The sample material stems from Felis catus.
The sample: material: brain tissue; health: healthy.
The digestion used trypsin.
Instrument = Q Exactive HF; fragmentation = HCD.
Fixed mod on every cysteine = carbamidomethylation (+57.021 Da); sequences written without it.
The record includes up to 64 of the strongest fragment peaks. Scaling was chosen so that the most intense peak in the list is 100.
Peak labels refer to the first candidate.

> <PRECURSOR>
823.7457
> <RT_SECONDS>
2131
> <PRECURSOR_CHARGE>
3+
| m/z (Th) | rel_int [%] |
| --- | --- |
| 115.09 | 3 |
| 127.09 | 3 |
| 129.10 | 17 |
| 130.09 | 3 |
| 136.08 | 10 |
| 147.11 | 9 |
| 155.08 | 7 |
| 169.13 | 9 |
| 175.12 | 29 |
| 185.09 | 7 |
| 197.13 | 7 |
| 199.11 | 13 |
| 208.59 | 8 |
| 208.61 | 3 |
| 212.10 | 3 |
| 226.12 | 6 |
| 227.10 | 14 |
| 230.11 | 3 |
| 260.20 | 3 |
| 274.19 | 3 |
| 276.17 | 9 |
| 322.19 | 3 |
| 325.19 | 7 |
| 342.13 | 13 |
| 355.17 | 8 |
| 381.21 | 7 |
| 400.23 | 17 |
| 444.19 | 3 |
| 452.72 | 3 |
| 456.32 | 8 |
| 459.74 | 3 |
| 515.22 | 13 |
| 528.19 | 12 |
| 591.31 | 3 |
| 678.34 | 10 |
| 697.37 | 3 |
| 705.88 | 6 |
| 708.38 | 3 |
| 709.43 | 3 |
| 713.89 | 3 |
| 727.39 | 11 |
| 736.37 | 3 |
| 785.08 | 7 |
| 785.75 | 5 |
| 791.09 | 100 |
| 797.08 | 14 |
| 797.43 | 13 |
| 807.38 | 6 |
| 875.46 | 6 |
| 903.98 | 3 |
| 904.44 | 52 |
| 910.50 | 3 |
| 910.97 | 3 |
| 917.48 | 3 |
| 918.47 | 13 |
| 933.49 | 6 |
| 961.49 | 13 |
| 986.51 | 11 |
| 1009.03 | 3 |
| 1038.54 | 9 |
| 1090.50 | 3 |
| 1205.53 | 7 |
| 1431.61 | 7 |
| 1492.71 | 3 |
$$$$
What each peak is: 175.12 (y1), 199.11 (b4-NH3 2+), 276.17 (y2), 325.19 (int PVQ), 342.13 (int PED), 381.21 (int PSPV), 452.72 (y8 2+), 528.19 (int PEDAD), 591.31 (y5), 678.34 (y6), 807.38 (y7), 904.44 (y8), 910.50 (b9), 1038.54 (b10), 1090.50 (y10), 1205.53 (y11), 1431.61 (y13)
Top candidate: KTPSPVQTAQPEDADPESSVETR
Assignment confidence: 0.90
Next best: n/a
Mods: none
Precursor mass error: +19.7 ppm
Backbone bonds with an ion: 10 of 22
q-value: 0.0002
From protein: Glycophorin-A (GYPA, A0ABI7VSI0)
Residues: 97-119
Species: Felis catus
Observed mass: 2468.215 Da